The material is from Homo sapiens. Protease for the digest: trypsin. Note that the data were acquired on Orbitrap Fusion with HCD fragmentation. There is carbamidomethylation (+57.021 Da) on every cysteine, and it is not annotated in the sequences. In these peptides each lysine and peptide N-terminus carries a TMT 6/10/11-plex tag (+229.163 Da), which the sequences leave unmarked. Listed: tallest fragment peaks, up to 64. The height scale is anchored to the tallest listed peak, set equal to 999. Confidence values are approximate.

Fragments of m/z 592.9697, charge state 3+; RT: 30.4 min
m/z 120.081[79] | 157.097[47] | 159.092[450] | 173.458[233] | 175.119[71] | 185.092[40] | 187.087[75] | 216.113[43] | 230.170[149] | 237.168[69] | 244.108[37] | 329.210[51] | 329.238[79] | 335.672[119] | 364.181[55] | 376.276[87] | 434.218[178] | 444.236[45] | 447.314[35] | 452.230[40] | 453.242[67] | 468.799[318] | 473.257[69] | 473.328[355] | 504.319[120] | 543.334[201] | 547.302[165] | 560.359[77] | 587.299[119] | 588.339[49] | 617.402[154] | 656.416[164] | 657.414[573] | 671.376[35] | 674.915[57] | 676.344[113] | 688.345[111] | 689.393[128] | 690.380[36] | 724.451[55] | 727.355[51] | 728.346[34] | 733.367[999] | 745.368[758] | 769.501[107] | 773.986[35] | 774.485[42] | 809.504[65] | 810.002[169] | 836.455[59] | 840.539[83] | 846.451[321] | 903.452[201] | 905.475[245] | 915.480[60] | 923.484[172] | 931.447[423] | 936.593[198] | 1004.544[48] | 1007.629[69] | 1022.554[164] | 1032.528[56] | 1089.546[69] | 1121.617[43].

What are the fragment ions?
  175.119 y1 +R
  434.218 y4 +GAM
  547.302 y5 +L
  676.344 y6 +E
  733.367 y7 +G
  846.451 y8 +I
  1032.528 y9 +W
  1089.546 y10 +G
  473.257 b2 +DQ
  587.299 b3 +N
  688.345 b4 +T
  745.368 b5 +G
  931.447 b6 +W
  727.355 b5-H2O
  728.346 b5-NH3
  903.452 a6
  216.113 GW-CO internal
  244.108 GW internal
  159.092 imm W
  230.170 whole tag

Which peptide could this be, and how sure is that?
DQNTGWIGELGAMR
Reliability: confident, 99%
Other candidates: n/a
Apparently also in the isolation window: IMNTFSVVPSPK/3 at m/z 593.35, with y1 376.276, y2 473.328, y3 560.359, b3 588.339, y4 657.414, b5 836.455, b6 923.484, b7 1022.554, b8 1121.617